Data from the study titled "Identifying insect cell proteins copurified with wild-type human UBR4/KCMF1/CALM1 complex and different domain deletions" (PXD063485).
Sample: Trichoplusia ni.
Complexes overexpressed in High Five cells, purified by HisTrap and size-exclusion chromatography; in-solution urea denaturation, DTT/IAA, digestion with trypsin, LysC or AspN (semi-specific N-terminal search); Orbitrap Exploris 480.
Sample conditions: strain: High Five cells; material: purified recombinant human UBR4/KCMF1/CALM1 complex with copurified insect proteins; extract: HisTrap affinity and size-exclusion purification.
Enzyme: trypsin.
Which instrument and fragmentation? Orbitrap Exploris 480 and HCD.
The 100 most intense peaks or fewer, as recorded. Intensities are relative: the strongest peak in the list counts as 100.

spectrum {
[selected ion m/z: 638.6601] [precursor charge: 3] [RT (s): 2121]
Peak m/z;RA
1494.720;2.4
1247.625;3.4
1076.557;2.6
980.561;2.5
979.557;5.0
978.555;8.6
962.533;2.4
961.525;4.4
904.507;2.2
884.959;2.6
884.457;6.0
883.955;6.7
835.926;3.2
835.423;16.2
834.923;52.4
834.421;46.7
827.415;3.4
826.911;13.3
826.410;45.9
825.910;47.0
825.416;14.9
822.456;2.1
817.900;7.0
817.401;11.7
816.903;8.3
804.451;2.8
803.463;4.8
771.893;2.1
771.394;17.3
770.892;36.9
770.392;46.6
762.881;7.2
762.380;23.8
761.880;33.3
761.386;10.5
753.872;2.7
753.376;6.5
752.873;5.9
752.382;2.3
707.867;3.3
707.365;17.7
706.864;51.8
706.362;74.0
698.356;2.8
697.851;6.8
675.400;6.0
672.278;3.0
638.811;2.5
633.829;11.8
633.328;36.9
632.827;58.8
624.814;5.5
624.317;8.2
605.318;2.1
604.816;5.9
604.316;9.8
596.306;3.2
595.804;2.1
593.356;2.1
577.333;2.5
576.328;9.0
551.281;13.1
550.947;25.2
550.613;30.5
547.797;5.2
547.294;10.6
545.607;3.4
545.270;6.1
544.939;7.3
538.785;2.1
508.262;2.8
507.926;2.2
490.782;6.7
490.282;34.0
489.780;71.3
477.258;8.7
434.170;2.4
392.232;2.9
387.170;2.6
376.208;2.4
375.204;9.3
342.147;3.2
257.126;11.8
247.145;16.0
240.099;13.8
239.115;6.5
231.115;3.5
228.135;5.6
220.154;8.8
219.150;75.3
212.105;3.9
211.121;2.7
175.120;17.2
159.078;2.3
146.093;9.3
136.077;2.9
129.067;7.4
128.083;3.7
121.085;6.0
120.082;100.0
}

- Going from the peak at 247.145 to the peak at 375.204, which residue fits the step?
  The residue mass of glutamine (Q) is 128.059, which matches the gap of 128.059.

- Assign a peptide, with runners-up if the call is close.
  - FVQQFGNDGTQVVYRR [high]

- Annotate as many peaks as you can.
  120.082,Imm-F
121.085,Imm-F iso1
136.077,Imm-Y
159.078,int. GT
175.120,y1
219.150,a2
220.154,a2 iso1
228.135,int. VQ
247.145,b2
257.126,int. QQ
375.204,b3
376.208,b3 iso1
434.170,int. FGND
477.258,y3-17
489.780,y8^2+
490.282,y8^2+ iso1
490.782,y8^2+ iso2
538.785,y9-17^2+
547.294,y9^2+
547.797,y9^2+ iso1
576.328,y4-17
577.333,y4-17 iso1
593.356,y4
595.804,y10-17^2+
604.316,y10^2+
604.816,y10^2+ iso1
605.318,y10^2+ iso2
624.317,y11-17^2+
624.814,y11-17^2+ iso1
632.827,y11^2+
633.328,y11^2+ iso1
633.829,y11^2+ iso2
675.400,y5-17
697.851,y12-17^2+
698.356,y12-17^2+ iso1
706.362,y12^2+
706.864,y12^2+ iso1
707.365,y12^2+ iso2
707.867,y12^2+ iso3
761.386,y13-18^2+
761.880,y13-17^2+
762.380,y13-17^2+ iso1
762.881,y13-17^2+ iso2
770.392,y13^2+
770.892,y13^2+ iso1
771.394,y13^2+ iso2
771.893,y13^2+ iso3
803.463,y6-17
825.416,y14-18^2+
825.910,y14-17^2+
826.410,y14-17^2+ iso1
826.911,y14-17^2+ iso2
827.415,y14-17^2+ iso3
834.421,y14^2+
834.923,y14^2+ iso1
835.423,y14^2+ iso2
835.926,y14^2+ iso3
883.955,y15^2+
884.457,y15^2+ iso1
884.959,y15^2+ iso2
904.507,y7-17
961.525,y8-17
962.533,y8-17 iso1
978.555,y8
979.557,y8 iso1
980.561,y8 iso2
1076.557,y9-17
1247.625,y11-17

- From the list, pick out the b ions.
  b2 and b3.